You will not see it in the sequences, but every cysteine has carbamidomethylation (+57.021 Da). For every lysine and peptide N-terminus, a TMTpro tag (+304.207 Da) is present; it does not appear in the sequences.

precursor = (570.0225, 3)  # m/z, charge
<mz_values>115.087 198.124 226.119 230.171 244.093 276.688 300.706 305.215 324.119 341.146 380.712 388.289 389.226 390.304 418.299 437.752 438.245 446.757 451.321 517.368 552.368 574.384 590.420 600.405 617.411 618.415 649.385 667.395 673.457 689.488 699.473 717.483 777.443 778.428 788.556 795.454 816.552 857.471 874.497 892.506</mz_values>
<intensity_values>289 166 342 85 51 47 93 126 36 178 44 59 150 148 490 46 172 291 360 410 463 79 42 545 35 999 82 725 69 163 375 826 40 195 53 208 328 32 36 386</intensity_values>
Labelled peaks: 451.321 is y1 +K | 552.368 is y2 +T | 276.688 is y2^2+ | 667.395 is y3 +D | 795.454 is y4 +Q | 892.506 is y5 +P | 446.757 is y5^2+ | 418.299 is b1 +I | 517.368 is b2 +V | 618.415 is b3 +T | 717.483 is b4 +V | 816.552 is b5 +V | 649.385 is y3-18 | 777.443 is y4-18 | 778.428 is y4-17 | 389.226 is y4-18^2+ | 874.497 is y5-18 | 437.752 is y5-18^2+ | 438.245 is y5-17^2+ | 600.405 is b3-18 | 699.473 is b4-18 | 390.304 is a1 | 590.420 is a3 | 689.488 is a4 | 788.556 is a5 | 198.124 is internal-PQ-28 | 226.119 is internal-PQ | 244.093 is internal-QD | 341.146 is internal-PQD | 305.215 is whole tag
Top candidate: IVTVVPQDTK
Match probability: 0.99
Modified residues: only the fixed ones | Molecular formula: C65[13C]14H136N14[15N]4O22 | Calculated monoisotopic mass: 1707.0428 Da | Mass error: +1.7 ppm | Backbone bonds with an ion: 9 of 9 | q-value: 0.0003 | Protein: Elongator complex protein 1 (ELP1, O95163) | Organism: Homo sapiens | Precursor neutral mass: 1707.046 Da | Stretches of unproven order: none

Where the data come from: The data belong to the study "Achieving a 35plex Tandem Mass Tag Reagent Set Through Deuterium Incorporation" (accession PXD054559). Sample source (organism): Homo sapiens. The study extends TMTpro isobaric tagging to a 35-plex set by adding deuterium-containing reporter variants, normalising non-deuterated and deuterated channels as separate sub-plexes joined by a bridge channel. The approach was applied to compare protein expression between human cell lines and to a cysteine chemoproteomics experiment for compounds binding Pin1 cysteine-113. The sample: material: cells. Proteolysis: trypsin. Fragmentation was carried out by HCD.